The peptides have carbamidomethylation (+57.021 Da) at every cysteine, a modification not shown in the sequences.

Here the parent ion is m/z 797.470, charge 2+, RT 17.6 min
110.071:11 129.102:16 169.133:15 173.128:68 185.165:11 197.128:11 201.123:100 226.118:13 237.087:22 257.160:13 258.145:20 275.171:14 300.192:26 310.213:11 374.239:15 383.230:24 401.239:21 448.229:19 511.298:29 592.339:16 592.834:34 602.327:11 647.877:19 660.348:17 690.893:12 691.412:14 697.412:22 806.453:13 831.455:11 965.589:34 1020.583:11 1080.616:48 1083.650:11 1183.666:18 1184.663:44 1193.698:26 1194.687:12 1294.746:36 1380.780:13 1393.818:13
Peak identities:
275.171  y2
374.239  y3
511.298  y4
965.589  y9
1080.616  y10
1193.698  y11
1294.746  y12
647.877  y12²⁺
1393.818  y13
697.412  y13²⁺
201.123  b2
300.192  b3
401.239  b4
1083.650  b11
129.102  y1-H2O
257.160  y2-H2O
258.145  y2-NH3
383.230  b4-H2O
173.128  a2
110.071  imm H
Suggested sequence: SIVTLDGGKLVHVQK (99%)
Molecular formula: C71H124N20O21; Matched intensity: 63%; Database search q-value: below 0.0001; Precursor neutral mass: 1592.925 Da; Order not fixed by the main ion series: S1-I2, G7-V11, Q14-K15

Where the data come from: Peptides were generated by digestion with trypsin. Instrument used: Orbitrap Exploris 480.